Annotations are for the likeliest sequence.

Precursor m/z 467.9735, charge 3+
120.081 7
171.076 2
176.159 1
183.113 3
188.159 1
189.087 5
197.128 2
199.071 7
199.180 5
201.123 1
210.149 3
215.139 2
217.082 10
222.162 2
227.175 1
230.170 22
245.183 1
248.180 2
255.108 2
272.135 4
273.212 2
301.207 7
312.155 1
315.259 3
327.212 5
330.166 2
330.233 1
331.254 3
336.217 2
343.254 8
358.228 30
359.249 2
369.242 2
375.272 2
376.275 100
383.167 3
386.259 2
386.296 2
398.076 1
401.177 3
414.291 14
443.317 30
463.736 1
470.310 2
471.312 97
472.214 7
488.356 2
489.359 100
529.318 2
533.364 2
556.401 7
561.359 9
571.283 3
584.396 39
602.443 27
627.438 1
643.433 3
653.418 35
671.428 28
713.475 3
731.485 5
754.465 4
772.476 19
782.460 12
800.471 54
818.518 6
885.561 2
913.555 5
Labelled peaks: y1 +K(+229.16) 376.275, y2 +L 489.359, y2^2+ 245.183, y3 +L 602.443, y4 +E 731.485, y5 +S 818.518, b1 +(+229.16)-A 301.207, b2 +G 358.228, b3 +I 471.312, b4 +I 584.396, b5 +S 671.428, b6 +E 800.471, b7 +L 913.555, y1-17 359.249, y4-18 713.475, b5-18 653.418, b6-18 782.460, a1 273.212, a2 330.233, a3 443.317, a4 556.401, a5 643.433, a6 772.476, a7 885.561, internal IS-18 183.113, internal SE-28 189.087, internal SE-18 199.071, internal II-28 199.180, internal IS 201.123, internal SE 217.082, internal II 227.175, internal ISE-18 312.155, internal ISE 330.166, tag ion 230.170
Best candidate: (+229.16)-AGIISELLK(+229.16)
How sure: 0.99
PTMs: a TMT 6/10/11-plex tag on the N-terminus and a TMT 6/10/11-plex tag on K9; Elemental formula: C59[13C]8H118N12[15N]2O17; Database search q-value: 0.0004; Species: Drosophila melanogaster; Order not shown by the fragments: none

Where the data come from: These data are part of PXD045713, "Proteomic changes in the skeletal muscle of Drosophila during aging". The sample was prepared from Drosophila melanogaster. Sample conditions: run type: fraction series; strain: w1118; material: thorax (skeletal muscle), male; mixed conditions: age 1 week and 8 weeks; fraction: 11. The proteins underwent trypsin digestion. Instrument = Orbitrap Fusion; fragmentation = HCD.